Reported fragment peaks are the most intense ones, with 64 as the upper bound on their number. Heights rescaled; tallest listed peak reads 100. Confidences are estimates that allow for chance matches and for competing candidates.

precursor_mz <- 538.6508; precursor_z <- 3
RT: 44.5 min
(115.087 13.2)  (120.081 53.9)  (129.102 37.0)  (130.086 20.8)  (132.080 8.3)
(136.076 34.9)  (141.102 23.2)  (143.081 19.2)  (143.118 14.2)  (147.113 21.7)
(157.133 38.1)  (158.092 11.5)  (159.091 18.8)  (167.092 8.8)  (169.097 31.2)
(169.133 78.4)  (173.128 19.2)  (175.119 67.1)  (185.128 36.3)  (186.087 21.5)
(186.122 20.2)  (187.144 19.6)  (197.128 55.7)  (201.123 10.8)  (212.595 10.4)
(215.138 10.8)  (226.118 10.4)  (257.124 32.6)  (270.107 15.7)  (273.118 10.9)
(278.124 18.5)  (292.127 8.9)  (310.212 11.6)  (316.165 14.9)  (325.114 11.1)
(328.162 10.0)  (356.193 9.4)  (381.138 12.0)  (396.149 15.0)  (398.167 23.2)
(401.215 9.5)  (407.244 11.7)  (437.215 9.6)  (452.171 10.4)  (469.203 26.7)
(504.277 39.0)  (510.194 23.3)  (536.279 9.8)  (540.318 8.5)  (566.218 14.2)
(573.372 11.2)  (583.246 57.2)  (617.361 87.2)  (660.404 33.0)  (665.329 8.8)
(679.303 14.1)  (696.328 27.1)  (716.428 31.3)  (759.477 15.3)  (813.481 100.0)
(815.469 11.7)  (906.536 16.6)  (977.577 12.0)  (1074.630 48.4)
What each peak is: 147.113 -> y1 +K | 573.372 -> y5 | 660.404 -> y6 +S | 759.477 -> y7 +V | 906.536 -> y8 +F | 977.577 -> y9 +A | 1074.630 -> y10 +P | 185.128 -> b2 +IA | 540.318 -> b6 | 129.102 -> y1-H2O | 130.086 -> y1-NH3 | 157.133 -> a2 | 257.124 -> AAN internal | 316.165 -> PAF internal | 328.162 -> AAAN internal | 356.193 -> AANV internal | 401.215 -> SGK(cam)A internal | 120.081 -> imm(F)
Proposed sequence: IAAANVPAFVSGK(cam)ALK [70%]
Neutral mass: 1612.931 Da

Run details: Sample source (organism): Escherichia coli. The enzyme used for digestion was trypsin. Instrument: Q Exactive, HCD.